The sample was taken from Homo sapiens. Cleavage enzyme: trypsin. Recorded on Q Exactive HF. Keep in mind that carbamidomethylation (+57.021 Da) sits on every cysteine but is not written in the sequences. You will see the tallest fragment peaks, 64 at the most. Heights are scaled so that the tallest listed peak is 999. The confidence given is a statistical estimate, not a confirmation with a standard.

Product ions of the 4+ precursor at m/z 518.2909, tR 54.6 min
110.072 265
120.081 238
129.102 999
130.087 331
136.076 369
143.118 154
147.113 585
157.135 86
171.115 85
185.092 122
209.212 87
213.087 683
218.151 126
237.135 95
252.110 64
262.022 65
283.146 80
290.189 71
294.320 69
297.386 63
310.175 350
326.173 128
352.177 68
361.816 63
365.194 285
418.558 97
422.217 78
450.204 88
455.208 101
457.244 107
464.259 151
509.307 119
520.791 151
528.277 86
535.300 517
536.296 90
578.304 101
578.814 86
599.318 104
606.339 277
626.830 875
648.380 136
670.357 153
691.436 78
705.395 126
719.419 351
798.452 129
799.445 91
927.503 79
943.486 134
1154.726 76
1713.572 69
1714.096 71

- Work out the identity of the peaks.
  imm(H) (110.07), imm(F) (120.08), y1-18 (129.10), y1-17 (130.09), imm(Y) (136.08), y1 (147.11), int(PD-28) (185.09), int(PD) (213.09), int(HV) (237.14), int(NH) (252.11), y2 (310.18), int(PDL) (326.17), b3 (365.19), int(NHVA) (422.22), y3 (457.24), b4 (464.26), y9^2+ (520.79), y4 (528.28), b5 (535.30), y15^3+ (536.30), y10^2+ (578.30), y5 (599.32), y11^2+ (626.83), b6 (648.38), y6 (670.36), b7 (719.42), y7 (798.45), y8 (927.50)

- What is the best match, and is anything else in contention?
  LNHVAIAVPDLEKAAAFYK
Estimated confidence: 99%

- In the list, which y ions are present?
  y1, y2, y3, y4, y5, y6, y7, y8, y9, y10, y11 and y15.